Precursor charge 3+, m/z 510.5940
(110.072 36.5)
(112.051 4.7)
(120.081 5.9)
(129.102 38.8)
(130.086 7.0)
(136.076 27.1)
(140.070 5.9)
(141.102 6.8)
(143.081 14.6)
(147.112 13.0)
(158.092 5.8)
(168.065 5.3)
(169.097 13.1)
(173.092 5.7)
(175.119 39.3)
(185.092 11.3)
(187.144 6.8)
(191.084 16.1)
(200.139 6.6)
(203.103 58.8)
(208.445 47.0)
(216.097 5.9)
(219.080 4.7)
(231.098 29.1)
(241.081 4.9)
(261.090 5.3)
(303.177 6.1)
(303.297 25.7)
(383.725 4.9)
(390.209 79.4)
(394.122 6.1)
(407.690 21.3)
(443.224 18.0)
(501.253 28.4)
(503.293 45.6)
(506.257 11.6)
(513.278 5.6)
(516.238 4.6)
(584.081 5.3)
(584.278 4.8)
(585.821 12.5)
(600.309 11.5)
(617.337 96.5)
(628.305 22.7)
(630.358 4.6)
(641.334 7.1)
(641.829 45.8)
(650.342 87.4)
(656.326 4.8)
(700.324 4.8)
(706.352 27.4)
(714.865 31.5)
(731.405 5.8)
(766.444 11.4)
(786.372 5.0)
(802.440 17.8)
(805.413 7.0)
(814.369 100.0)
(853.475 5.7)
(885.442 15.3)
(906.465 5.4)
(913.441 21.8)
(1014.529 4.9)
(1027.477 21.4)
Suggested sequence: TEERPSNVNISQR, 0.99
Molecular formula: C61H104N22O24; Monoisotopic mass: 1528.7594 Da; Error: +0.5 ppm; Intensity explained: 64%; Bond coverage: 11 of 12; Protein match: Mismatch repair endonuclease PMS2 (Pms2, P54279); Organism: Mus musculus; Measured neutral mass: 1528.760 Da; Stretches of unproven order: P5-S6
Labelled peaks: 158.092 is y1-NH3, 175.119 is y1, 185.092 is internal-PS, 203.103 is a2, 216.097 is internal-SQ, 231.098 is b2, 303.177 is y2, 390.209 is y3, 407.690 is b7^2, 443.224 is internal-NISQ, 503.293 is y4, 516.238 is b4, 585.821 is y10^2, 600.309 is y5-NH3, 617.337 is y5, 641.334 is y11-H2O^2, 641.829 is y11-NH3^2, 650.342 is y11^2, 700.324 is b6, 706.352 is y12-NH3^2, 714.865 is y12^2, 786.372 is a7, 814.369 is b7, 885.442 is a8, 913.441 is b8, 1014.529 is y9, 1027.477 is b9

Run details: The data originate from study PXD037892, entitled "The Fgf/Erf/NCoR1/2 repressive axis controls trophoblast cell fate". The sample was sourced from Mus musculus. The study asks how Fgf/Erk signalling inhibition in mouse trophoblast stem cells turns the repressor Erf into a partner of the NCoR1/2 co-repressor complex to drive differentiation. Flag-tagged Erf or Tbl1x was pulled down from nuclear extracts of PD0325901-treated cells and interactors were identified by mass spectrometry. These two runs are Tbl1x-3xFlag pull-downs after PD treatment. Anti-FLAG M2 co-immunoprecipitation from nuclear extracts of Tbl1x-3xFlag trophoblast stem cells; on-bead trypsin/LysC digestion; nano RSLC coupled to Orbitrap Fusion Lumos or Q Exactive HF. Sample details: strain: TSGFP trophoblast stem cell line; material: trophoblast stem cells; genotype: Tbl1x-3xFlag overexpression; treatment: PD0325901; dose: 3 µM; extract: anti-FLAG co-immunoprecipitation of nuclear extract, on-bead digest; method: Q Exactive HF. Protein cleavage by trypsin. Ions fragmented via HCD.